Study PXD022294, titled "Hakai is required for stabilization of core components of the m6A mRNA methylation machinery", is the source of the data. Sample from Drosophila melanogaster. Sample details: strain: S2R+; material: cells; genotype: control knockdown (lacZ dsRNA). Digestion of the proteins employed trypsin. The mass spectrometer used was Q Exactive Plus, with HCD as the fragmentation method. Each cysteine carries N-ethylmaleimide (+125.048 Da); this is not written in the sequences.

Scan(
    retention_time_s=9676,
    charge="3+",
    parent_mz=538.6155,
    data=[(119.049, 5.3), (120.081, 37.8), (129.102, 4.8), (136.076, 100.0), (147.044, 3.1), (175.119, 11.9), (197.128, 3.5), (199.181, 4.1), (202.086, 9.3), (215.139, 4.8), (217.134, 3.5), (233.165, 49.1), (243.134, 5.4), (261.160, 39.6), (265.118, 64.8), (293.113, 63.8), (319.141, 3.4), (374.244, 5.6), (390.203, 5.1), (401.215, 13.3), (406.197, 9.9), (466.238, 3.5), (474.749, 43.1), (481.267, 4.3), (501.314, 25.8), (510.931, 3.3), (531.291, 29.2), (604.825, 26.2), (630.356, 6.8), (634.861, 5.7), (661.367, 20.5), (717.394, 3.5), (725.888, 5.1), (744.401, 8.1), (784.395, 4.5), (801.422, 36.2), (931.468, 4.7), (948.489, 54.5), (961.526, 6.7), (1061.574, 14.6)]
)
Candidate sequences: {"YELFIFGNEPTKR": "confident"}
Modifications: none | Formula: C76H112N18O21 | Theoretical neutral mass: 1612.8249 Da | Share of listed intensity explained: 92% | Species: Drosophila melanogaster | Neutral mass: 1612.825 Da | Stretches of unproven order: P10-K12
Peak labels: 120.081 is imm F, 136.076 is imm Y, 175.119 is y1, 215.139 is int(EL-CO), 233.165 is int(LF-CO), 243.134 is int(EL), 261.160 is int(LF), 265.118 is a2, 293.113 is b2, 319.141 is int(FGN), 374.244 is int(LFI), 390.203 is int(ELF), 401.215 is y7++, 406.197 is b3, 466.238 is y8-NH3++, 474.749 is y8++, 501.314 is y4, 531.291 is y9++, 604.825 is y10++, 630.356 is y5, 661.367 is y11++, 725.888 is y12++, 744.401 is y6, 784.395 is y7-NH3, 801.422 is y7, 931.468 is y8-NH3, 948.489 is y8, 1061.574 is y9